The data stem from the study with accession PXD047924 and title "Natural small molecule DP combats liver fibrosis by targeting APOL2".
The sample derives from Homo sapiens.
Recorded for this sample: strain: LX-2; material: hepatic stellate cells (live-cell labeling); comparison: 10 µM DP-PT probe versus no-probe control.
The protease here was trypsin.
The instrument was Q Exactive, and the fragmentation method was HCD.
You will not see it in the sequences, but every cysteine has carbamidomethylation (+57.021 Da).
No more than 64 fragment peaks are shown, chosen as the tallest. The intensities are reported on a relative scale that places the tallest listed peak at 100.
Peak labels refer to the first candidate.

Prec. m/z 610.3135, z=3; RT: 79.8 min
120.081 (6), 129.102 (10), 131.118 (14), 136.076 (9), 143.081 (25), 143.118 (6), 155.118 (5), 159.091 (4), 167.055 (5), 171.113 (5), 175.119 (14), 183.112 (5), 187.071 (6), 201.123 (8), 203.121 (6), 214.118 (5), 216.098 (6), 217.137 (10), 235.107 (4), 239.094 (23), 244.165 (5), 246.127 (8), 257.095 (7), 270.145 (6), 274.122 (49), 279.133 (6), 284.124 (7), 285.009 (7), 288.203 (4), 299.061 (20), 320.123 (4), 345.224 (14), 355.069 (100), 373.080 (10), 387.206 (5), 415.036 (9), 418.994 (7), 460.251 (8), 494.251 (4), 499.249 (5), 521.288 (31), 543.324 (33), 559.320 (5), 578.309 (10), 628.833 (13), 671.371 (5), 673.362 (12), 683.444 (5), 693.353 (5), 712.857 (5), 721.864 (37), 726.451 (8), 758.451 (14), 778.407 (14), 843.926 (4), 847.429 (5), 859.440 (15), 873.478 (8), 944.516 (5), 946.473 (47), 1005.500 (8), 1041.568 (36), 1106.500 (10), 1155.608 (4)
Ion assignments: 175.119 (y1) | 288.203 (y2) | 543.324 (y5) | 758.451 (y7) | 873.478 (y8) | 944.516 (y9) | 1041.568 (y10) | 521.288 (y10++) | 1155.608 (y11) | 578.309 (y11++) | 628.833 (y12++) | 693.353 (y13++) | 721.864 (y14++) | 778.407 (y15++) | 843.926 (y16++) | 143.081 (b1) | 274.122 (b2) | 387.206 (b3) | 712.857 (y14-H2O++) | 246.127 (a2) | 143.118 (int(LG-CO)) | 171.113 (int(LG)) | 187.071 (int(GE)) | 216.098 (int(TN)) | 284.124 (int(PAD)) | 499.249 (int(PADSK))
Ranking: {"[Carbamyl]-VMLGETNPADSKPGTIR": "80%"}
Observed mass: 1827.919 Da